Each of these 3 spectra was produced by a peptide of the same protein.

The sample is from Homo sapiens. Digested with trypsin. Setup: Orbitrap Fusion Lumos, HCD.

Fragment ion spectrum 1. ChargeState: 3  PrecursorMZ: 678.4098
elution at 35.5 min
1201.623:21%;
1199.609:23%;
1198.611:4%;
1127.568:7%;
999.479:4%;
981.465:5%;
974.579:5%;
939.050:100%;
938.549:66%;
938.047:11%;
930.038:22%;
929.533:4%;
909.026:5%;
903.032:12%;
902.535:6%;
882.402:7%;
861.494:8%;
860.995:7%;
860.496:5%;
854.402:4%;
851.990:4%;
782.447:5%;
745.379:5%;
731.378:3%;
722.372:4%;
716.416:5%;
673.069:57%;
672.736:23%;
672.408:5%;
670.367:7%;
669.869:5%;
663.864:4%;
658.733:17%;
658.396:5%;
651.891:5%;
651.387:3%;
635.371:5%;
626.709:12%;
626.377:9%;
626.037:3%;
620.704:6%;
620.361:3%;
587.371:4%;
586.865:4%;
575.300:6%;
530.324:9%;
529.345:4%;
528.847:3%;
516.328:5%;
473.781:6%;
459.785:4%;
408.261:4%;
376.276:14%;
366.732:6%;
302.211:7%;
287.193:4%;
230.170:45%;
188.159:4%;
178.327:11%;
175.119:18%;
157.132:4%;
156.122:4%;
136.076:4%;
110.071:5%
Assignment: (+229.16)-GGNK(+229.16)MIIEEAK(+229.16)R
Reliability: near certain
Could also be: none
Interpreted peaks: 175.119 = y_1+, 230.170 = tag ion, 287.193 = b_1+, 302.211 = y_3++, 366.732 = y_4++, 408.261 = b_4++, 473.781 = b_5++, 530.324 = b_6++, 586.865 = b_7++, 587.371 = b_7++ isotope, 651.387 = b_8++, 651.891 = b_8++ isotope, 672.408 = prec-H2O+++, 672.736 = prec-NH3+++, 861.494 = y_5+, 929.533 = b_5-NH3+, 974.579 = y_6+
Looks chimeric with: (+229.16)-GSSNFC(+57.02)VK(+229.16), charge 2, m/z 678.87; its peaks: 376.276 = y_1+, 575.300 = b_4+, 635.371 = y_3+, 722.372 = b_5+, 782.447 = y_4+, 882.402 = b_6+, 981.465 = b_7+

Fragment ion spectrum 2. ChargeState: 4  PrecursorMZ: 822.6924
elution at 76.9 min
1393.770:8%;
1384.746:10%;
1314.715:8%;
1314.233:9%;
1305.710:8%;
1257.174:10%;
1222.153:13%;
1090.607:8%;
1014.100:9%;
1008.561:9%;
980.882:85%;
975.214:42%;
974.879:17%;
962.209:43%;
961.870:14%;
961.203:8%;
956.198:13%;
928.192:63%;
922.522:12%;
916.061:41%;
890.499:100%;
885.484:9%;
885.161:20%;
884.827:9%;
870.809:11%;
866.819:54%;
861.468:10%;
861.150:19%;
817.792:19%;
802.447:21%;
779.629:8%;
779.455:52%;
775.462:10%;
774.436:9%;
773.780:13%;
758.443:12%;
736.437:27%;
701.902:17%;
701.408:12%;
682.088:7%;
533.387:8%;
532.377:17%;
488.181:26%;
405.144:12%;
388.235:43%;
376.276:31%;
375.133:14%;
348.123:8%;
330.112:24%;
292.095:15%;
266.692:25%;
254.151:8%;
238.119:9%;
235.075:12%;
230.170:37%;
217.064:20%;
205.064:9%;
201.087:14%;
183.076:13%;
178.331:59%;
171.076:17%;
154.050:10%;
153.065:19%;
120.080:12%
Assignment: (+42.01)-ASM(+15.99)GTLAFDEYGRPFLIIK(+229.16)DQDRK(+229.16)
Reliability: near certain
Could also be: none
Interpreted peaks: 120.080 = immonium F, 183.076 = b_2-H2O+, 201.087 = b_2+, 205.064 = internal M(+15.99)G, 217.064 = internal SM(+15.99)-H2O, 230.170 = tag ion, 235.075 = internal SM(+15.99), 266.692 = y_2++, 292.095 = internal SM(+15.99)G, 330.112 = b_3-H2O+, 348.123 = b_3+, 376.276 = y_1+, 388.235 = y_4++, 405.144 = b_4+, 488.181 = b_5-H2O+, 532.377 = y_2+, 682.088 = y_13+++, 736.437 = y_14+++, 758.443 = y_4-NH3+, 775.462 = y_4+, 779.455 = y_15+++, 817.792 = y_16+++, 866.819 = y_17+++, 890.499 = y_5+, 916.061 = y_11++, 928.192 = y_19+++, 961.870 = y_20+++, 962.209 = y_20+++ isotope, 980.882 = y_21+++

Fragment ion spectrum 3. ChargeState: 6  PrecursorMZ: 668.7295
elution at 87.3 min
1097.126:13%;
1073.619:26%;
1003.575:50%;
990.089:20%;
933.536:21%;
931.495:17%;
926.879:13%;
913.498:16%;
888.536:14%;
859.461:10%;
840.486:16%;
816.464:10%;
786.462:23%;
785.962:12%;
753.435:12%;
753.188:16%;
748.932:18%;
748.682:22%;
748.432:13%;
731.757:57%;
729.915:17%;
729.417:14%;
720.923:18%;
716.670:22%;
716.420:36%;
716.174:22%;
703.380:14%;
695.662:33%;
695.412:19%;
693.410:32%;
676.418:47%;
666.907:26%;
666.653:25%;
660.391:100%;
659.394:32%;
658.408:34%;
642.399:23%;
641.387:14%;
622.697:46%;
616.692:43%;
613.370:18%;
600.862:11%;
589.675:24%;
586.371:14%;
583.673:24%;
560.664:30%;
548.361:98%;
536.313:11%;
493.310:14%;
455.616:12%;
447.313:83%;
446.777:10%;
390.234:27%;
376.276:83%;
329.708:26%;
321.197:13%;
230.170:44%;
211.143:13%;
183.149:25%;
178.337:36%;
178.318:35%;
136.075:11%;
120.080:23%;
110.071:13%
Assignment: (+229.16)-VAIEHLDK(+229.16)ISDSVLVDIK(+229.16)DTEPLIQTAK(+229.16)
Reliability: near certain
Could also be: none
Interpreted peaks: 110.071 = immonium H, 183.149 = internal PL-CO, 211.143 = internal PL, 230.170 = tag ion, 329.708 = y_4-H2O++, 376.276 = y_1+, 390.234 = b_5++, 446.777 = b_6++, 447.313 = y_2+, 455.616 = b_8+++, 493.310 = b_9+++, 548.361 = y_3+, 560.664 = b_11+++, 589.675 = b_12+++, 622.697 = b_13+++, 642.399 = b_4+, 658.408 = y_4-H2O+, 659.394 = y_4-NH3+, 660.391 = b_14+++, 676.418 = y_4+, 693.410 = b_15+++, 703.380 = internal K(+229.16)DTE, 731.757 = b_16+++, 840.486 = b_11++, 888.536 = b_18+++, 926.879 = b_19+++, 933.536 = b_13++, 990.089 = b_14++, 1003.575 = b_21+++, 1073.619 = b_23+++, 1097.126 = b_16++

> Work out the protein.
T-complex protein 1 subunit epsilon (CCT5, P48643).

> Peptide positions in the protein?
ASMGTLAFDEYGRPFLIIKDQDRK (2-25), VAIEHLDKISDSVLVDIKDTEPLIQTAK (143-170), GGNKMIIEEAKR (389-400).

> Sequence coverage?
They cover 12% of the protein, 64 of its 541 residues.